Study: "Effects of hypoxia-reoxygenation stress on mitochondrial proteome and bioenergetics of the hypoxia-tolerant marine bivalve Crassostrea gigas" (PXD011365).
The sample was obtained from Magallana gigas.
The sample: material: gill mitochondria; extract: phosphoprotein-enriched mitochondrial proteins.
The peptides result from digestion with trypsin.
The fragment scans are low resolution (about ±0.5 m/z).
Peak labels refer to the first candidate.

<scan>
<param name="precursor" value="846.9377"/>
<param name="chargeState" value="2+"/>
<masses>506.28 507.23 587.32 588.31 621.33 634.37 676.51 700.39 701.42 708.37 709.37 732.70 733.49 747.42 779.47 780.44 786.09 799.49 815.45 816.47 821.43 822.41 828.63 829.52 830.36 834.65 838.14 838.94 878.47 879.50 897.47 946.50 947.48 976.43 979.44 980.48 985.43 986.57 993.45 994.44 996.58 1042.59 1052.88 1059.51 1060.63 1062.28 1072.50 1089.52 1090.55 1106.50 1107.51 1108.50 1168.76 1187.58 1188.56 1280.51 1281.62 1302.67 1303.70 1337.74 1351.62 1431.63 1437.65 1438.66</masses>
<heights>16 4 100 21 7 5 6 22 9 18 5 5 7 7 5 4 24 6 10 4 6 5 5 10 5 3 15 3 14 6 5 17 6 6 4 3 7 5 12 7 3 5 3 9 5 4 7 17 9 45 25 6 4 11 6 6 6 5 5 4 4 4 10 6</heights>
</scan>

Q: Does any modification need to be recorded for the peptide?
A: Yes, this peptide carries oxidation on M7.

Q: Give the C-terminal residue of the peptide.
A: R, arginine.

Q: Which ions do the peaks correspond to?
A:
mz,ion
506.28,b4
507.23,b4 iso1
587.32,y5
588.31,y5 iso1
634.37,b5
700.39,y6
701.42,y6 iso1
708.37,y12 2+
747.42,b6
799.49,y7
838.14,precursor-H2O 2+
946.50,y8
947.48,y8 iso1
976.43,b8-NH3
993.45,b8
994.44,b8 iso1
1042.59,y9-NH3
1059.51,y9
1060.63,y9 iso1
1089.52,b9-NH3
1090.55,b9-NH3 iso1
1106.50,b9
1107.51,b9 iso1
1187.58,y10
1188.56,y10 iso1
1302.67,y11
1303.70,y11 iso1
1431.63,b12

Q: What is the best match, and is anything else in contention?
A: YNIDQIM[Oxidation]VIPEVSR
Match confidence: 99%
Other possibilities: -

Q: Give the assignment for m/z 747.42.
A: At m/z 747.42 the ion is b6, which denotes the first 6 residues (YNIDQI), charge 1+.

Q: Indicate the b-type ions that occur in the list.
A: b4, b5, b6, b8, b9 and b12.

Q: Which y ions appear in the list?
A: y5, y6, y7, y8, y9, y10, y11 and y12.